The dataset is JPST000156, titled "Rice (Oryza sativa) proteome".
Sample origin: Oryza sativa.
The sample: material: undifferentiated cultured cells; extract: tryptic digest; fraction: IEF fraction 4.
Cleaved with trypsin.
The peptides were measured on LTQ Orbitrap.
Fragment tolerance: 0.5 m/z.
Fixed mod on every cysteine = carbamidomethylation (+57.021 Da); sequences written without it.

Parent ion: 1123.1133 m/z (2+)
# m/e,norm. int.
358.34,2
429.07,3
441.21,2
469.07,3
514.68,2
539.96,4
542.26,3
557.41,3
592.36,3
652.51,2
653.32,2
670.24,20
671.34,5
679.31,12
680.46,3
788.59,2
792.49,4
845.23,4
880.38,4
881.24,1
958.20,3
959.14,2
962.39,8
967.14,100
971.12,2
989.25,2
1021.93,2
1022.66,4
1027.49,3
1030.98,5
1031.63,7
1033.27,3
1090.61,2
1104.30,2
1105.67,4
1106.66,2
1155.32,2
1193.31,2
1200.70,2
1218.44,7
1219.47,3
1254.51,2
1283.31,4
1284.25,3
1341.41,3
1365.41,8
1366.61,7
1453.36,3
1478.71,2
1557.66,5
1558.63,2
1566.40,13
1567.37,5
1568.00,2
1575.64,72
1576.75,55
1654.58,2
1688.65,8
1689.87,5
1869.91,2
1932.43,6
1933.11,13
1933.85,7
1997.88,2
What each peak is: 539.96 is b5-NH3 | 557.41 is b5 | 592.36 is y6 | 653.32 is b6-NH3 | 670.24 is b6 | 671.34 is b6 isotope | 679.31 is y7 | 680.46 is y7 isotope | 792.49 is y8 | 880.38 is b8 | 881.24 is b8 isotope | 962.39 is y10 | 967.14 is y18++ | 1027.49 is b9 | 1030.98 is y19++ | 1090.61 is y11 | 1218.44 is y12 | 1219.47 is y12 isotope | 1365.41 is y13 | 1366.61 is y13 isotope | 1478.71 is y14 | 1557.66 is y15-H2O | 1575.64 is y15 | 1576.75 is y15 isotope | 1688.65 is y16 | 1933.11 is y18 | 1997.88 is b19
Top candidate: ALQPFLPIFQQGLISGSAETK, firm, 99%
Precursor error: -1.5 ppm | Share of listed intensity explained: 76% | Bond coverage: 13 of 20 | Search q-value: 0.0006 | Neutral mass: 2244.212 Da